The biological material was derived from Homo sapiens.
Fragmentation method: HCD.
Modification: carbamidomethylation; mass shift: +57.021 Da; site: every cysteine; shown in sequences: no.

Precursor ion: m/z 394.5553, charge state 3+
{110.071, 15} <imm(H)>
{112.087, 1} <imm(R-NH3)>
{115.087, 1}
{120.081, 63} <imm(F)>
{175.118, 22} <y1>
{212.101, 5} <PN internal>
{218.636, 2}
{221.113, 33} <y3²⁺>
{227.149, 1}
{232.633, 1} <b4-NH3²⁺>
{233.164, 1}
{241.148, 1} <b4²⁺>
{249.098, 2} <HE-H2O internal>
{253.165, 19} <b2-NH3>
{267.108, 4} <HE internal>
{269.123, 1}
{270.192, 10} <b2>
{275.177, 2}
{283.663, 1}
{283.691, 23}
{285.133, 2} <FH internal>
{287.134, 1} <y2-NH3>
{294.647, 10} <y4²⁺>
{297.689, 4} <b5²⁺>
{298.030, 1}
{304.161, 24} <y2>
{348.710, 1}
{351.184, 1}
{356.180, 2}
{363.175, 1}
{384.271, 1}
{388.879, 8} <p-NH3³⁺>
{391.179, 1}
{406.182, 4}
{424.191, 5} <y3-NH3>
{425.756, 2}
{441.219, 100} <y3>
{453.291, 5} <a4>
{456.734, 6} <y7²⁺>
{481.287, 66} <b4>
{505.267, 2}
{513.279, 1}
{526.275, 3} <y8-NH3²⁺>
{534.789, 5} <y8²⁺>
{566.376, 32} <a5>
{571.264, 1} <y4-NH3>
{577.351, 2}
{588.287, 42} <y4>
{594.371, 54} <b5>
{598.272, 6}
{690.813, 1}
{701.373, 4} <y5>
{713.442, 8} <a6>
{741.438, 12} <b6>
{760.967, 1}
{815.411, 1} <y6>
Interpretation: LRPNLFHER (99%)
Modifications: none | Elemental formula: C53H84N18O13 | Calculated mass: 1180.6465 Da | Error: -2.1 ppm | Matched intensity: 90% | Cleavages seen: 8 of 8 | Source protein: Thioredoxin domain-containing protein 3 (NME8, Q8N427) | Organism: Homo sapiens | Observed mass: 1180.644 Da | Stretches of unproven order: none